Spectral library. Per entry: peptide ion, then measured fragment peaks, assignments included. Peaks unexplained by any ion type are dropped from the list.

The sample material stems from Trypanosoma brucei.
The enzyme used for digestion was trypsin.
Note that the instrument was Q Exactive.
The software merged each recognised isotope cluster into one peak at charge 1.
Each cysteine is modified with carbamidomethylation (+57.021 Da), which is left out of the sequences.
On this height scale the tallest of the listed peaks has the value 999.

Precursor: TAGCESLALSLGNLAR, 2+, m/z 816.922
mass:102.0557 | relInt:27 | annotation:imm. E; mass:133.0434 | relInt:89 | annotation:imm. C(cam); mass:145.0974 | relInt:107 | annotation:a2;
mass:173.0925 | relInt:126 | annotation:b2; mass:173.1288 | relInt:35 | annotation:int(SL-CO); mass:175.1193 | relInt:120 | annotation:y1;
mass:190.0644 | relInt:25 | annotation:int(GC-CO); mass:201.1233 | relInt:39 | annotation:int(SL); mass:212.1040 | relInt:23 | annotation:b3-H2O;
mass:218.0600 | relInt:98 | annotation:int(GC); mass:230.1141 | relInt:70 | annotation:b3; mass:246.1566 | relInt:59 | annotation:y2;
mass:289.0974 | relInt:38 | annotation:int(AGC); mass:290.0805 | relInt:75 | annotation:int(CE); mass:347.1027 | relInt:58 | annotation:int(GCE);
mass:359.1031 | relInt:24 | annotation:int(CES-H2O); mass:359.2418 | relInt:29 | annotation:y3; mass:362.1505 | relInt:34 | annotation:a4;
mass:377.1123 | relInt:33 | annotation:int(CES); mass:390.1451 | relInt:56 | annotation:b4; mass:418.1381 | relInt:36 | annotation:int(AGCE);
mass:473.2833 | relInt:41 | annotation:y4; mass:519.1872 | relInt:23 | annotation:b5; mass:530.3057 | relInt:285 | annotation:y5;
mass:588.2075 | relInt:28 | annotation:b6-H2O; mass:643.3887 | relInt:182 | annotation:y6; mass:691.3101 | relInt:22 | annotation:a7;
mass:701.2916 | relInt:40 | annotation:b7-H2O; mass:713.4001 | relInt:21 | annotation:y7-NH3; mass:719.3077 | relInt:24 | annotation:b7;
mass:730.4228 | relInt:674 | annotation:y7; mass:772.3303 | relInt:79 | annotation:b8-H2O; mass:790.3370 | relInt:26 | annotation:b8;
mass:843.5065 | relInt:636 | annotation:y8; mass:914.5433 | relInt:999 | annotation:y9; mass:1027.6277 | relInt:314 | annotation:y10;
mass:1114.6597 | relInt:494 | annotation:y11; mass:1243.7062 | relInt:255 | annotation:y12; mass:1460.7554 | relInt:49 | annotation:y14
Posterior probability: 99%